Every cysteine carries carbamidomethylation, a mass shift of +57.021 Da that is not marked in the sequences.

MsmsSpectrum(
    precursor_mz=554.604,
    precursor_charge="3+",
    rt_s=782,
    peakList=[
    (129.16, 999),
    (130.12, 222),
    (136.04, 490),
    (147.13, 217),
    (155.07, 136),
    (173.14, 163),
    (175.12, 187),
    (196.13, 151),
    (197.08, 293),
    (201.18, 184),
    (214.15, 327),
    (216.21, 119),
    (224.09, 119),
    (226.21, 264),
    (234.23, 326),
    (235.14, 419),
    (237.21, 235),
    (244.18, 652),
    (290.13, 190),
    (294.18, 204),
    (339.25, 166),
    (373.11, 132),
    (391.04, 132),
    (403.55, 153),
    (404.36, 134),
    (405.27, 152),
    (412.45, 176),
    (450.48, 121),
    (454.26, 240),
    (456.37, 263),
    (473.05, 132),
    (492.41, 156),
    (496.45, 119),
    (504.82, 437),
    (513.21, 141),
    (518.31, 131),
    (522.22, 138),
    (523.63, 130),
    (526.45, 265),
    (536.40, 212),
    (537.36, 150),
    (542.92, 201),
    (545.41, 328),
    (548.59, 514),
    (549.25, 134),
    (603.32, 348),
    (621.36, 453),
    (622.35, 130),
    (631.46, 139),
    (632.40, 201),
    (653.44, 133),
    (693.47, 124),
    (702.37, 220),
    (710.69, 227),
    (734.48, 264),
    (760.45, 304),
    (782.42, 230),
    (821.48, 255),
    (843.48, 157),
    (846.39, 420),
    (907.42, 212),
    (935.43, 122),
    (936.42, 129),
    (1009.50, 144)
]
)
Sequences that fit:
1. QLNENKNSIEEESK (99%)
Formula: C67H112N20O29; Matched intensity: 28%; Backbone bonds with an ion: 7 of 13; Precursor neutral mass: 1660.790 Da
Annotation: 129.16 (y1-H2O), 147.13 (y1), 214.15 (a2), 216.21 (y2-H2O), 234.23 (y2), 339.25 (b3-NH3), 412.45 (b7-H2O^2+), 492.41 (y4), 548.59 (prec-H2O^3+), 621.36 (y5), 622.35 (y5 13C), 734.48 (y6), 821.48 (y7), 935.43 (y8)

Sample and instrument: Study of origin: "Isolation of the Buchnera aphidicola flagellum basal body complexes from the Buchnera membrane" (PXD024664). In terms of species, the sample is from Buchnera aphidicola str. APS (Acyrthosiphon pisum). Recorded for this sample: strain: APS (symbiont of Acyrthosiphon pisum); material: Buchnera cells isolated from pea aphids; host: Acyrthosiphon pisum line LSR1, 4th instar. Digestion: trypsin. Analysis was carried out on Orbitrap Fusion. Fragment masses are of low resolution, good to about 0.5 m/z.